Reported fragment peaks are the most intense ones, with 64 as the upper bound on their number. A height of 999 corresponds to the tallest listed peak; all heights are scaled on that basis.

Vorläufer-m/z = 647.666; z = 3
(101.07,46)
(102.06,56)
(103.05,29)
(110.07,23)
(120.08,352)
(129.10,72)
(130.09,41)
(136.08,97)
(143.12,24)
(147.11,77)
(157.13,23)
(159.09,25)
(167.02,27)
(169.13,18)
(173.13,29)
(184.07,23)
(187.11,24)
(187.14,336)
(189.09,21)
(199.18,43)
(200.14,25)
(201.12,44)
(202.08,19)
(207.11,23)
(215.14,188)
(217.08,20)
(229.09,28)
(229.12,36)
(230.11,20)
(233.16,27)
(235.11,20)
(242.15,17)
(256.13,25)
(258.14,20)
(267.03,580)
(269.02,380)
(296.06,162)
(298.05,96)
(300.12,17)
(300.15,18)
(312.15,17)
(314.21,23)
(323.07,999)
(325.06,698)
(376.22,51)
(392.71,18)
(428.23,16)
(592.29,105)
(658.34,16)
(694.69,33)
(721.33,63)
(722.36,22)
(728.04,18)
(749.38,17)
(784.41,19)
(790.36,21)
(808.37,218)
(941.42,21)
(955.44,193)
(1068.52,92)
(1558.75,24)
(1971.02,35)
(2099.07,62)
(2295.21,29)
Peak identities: 101.07: immonium Q; 102.06: immonium E; 120.08: immonium F; 129.10: y1-H2O; 130.09: y1-NH3; 147.11: y1; 187.14: a2; 215.14: b2; 258.14: y2-NH3; 314.21: b3; 376.22: y3; 592.29: y5; 721.33: y6; 790.36: y7-H2O; 808.37: y7; 955.44: y8; 1068.52: y9
Candidate sequences: {"TLVSSLNSALFSESETQK": 0.99}
PTMs: none
Formula: C83H137N21O32
Monoisotopic mass: 1939.9739 Da
Intensity explained: 33%
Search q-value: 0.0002

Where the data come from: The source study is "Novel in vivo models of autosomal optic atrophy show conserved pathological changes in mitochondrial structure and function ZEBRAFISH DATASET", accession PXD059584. The sample analysed here came from Danio rerio. The study tests how loss of Opa1, the gene behind autosomal optic atrophy, affects mitochondrial proteins in vivo, using zebrafish opa1 crispant larvae. Heads of opa1 crispant and buffer-injected control larvae at about 123 hours post fertilisation were compared by label-free proteomics. Conditions of this sample: material: larval heads. Proteins were proteolysed with trypsin. The peptides were measured on Q Exactive. Processing: isotope clusters collapsed and converted to charge 1; other peaks left as measured.